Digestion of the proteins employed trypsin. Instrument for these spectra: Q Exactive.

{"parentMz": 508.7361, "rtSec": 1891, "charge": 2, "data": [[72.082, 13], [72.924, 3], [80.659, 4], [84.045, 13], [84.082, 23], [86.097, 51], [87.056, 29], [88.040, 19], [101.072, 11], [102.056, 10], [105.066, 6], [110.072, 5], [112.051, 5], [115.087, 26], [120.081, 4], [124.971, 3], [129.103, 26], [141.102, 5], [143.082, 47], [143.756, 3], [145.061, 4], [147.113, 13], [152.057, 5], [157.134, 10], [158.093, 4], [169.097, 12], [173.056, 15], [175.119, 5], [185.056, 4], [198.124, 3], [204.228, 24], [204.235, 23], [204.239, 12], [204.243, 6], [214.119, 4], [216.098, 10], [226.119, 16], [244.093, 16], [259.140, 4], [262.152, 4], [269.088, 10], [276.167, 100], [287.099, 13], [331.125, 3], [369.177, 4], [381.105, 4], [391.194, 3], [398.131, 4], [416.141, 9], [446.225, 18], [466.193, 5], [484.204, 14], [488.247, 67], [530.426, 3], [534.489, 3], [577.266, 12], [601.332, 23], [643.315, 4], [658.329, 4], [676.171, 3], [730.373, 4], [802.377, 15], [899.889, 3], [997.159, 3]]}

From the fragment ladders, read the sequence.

The precursor has m/z 508.7361 and charge 2+, which gives a neutral mass of 1015.458 Da.

Start at 19.018 (water plus a proton) and follow the y series from the C-terminus:
y1 175.119: +156.101 = R
y2 276.167: +101.048 = T
y3 391.194: +115.027 = D
y4 488.247: +97.053 = P
y5 601.332: +113.085 = L/I
y6 730.373: +129.041 = E
Whole peptide (MH+) minus the last y ion: 286.09 = a gap of unknown composition

Beginning at a proton (1.007), read the b ions from the N-terminus:
b2 173.056: +172.049 = possibly D + G (order not shown)
b3 287.099: +114.043 = N
b4 416.141: +129.042 = E

Reading, N- to C-terminus: [172.049 Da]NELPDTR (unresolved stretches are given as masses). Leu and Ile weigh the same, so both are written L.

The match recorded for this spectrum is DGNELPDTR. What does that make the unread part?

Gap 172.049 -> DG (172.048)
Peptide mass: 1015.457 Da (calculated).

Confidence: confident, 99%
Fragment annotation: {"imm E-H2O": 84.045, "imm L/I": 86.097, "imm N": 87.056, "a1": 88.040, "imm E": 102.056, "a2": 145.061, "y1-NH3": 158.093, "b2": 173.056, "y1": 175.119, "NE-CO internal": 216.098, "NE internal": 244.093, "y2-NH3": 259.140, "b3-H2O": 269.088, "y2": 276.167, "b3": 287.099, "y3": 391.194, "b4-H2O": 398.131, "b4": 416.141, "y4": 488.247, "y5": 601.332, "y6": 730.373}